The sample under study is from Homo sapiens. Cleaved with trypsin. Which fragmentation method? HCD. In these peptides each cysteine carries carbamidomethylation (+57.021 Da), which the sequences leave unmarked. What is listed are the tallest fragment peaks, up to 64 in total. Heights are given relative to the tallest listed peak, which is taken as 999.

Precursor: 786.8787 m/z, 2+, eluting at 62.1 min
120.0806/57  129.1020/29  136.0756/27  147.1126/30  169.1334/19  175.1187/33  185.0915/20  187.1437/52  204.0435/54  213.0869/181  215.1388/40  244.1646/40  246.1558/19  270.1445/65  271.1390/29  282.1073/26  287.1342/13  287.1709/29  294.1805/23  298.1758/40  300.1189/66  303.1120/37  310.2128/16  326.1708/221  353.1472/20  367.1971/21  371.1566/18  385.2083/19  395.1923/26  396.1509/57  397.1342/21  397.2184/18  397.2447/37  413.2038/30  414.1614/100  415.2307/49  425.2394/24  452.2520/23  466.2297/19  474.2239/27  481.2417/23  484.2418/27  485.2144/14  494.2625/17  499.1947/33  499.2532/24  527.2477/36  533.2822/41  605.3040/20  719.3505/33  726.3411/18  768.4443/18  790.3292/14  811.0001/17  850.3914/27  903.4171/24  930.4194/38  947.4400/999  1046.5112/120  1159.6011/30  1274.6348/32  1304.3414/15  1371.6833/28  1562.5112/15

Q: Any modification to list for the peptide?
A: Yes, list carbamylation on the N-terminus.

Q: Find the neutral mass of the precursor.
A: The neutral mass is 1571.743 Da, from (m/z − 1.00728) × 2.

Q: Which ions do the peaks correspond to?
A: 175.12 (y1) | 246.16 (y2) | 533.28 (y4) | 719.35 (y6) | 850.39 (y7) | 947.44 (y8) | 474.22 (y8 2+) | 1046.51 (y9) | 1159.60 (y10) | 1274.63 (y11) | 1371.68 (y12) | 414.16 (b4) | 527.25 (b5) | 930.42 (y8-NH3) | 396.15 (b4-H2O) | 271.14 (a3) | 499.25 (a5) | 185.09 (SP internal) | 213.09 (PD internal) | 282.11 (SPD-H2O internal) | 300.12 (SPD internal) | 310.21 (LVP internal) | 326.17 (PDL internal) | 413.20 (SPDL internal) | 425.24 (PDLV internal)

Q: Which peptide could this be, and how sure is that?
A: [+43.0058]-ASPDLVPMGEWTAR 99%

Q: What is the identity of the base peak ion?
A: m/z 947.4400 is due to y8, that is, the last 8 residues (PMGEWTAR), charge 1+.